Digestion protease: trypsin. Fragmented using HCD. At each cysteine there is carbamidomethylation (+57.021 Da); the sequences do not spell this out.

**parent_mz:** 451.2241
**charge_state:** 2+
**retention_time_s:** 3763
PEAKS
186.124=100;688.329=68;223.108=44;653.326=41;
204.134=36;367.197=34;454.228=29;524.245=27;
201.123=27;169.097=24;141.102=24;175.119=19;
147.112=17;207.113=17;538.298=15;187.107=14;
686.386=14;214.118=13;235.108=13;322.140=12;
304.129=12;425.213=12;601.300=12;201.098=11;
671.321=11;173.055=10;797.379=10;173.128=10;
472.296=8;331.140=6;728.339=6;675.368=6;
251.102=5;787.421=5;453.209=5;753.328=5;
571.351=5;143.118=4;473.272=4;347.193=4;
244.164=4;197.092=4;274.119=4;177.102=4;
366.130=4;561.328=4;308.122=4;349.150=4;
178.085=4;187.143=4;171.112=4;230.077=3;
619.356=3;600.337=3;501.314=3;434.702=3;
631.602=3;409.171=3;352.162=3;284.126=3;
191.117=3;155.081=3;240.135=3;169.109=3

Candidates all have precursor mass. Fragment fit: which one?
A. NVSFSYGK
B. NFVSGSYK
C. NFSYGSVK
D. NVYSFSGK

Answer A: NVSFSYGK. Matching the b and y ions to the spectrum gives 7 for A, 2 for B, 2 for C and 4 for D.

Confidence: 99%
Peak assignments: 147.112 y(1); 186.124 a(2); 187.107 y(2)-NH3; 197.092 b(2)-NH3; 204.134 y(2); 207.113 internal SF-CO; 214.118 b(2); 223.108 internal SY-CO; 235.108 internal SF; 251.102 internal SY; 284.126 b(3)-NH3; 304.129 internal SFS-H2O; 308.122 internal SYG; 322.140 internal SFS; 367.197 y(3); 454.228 y(4); 601.300 y(5); 688.329 y(6)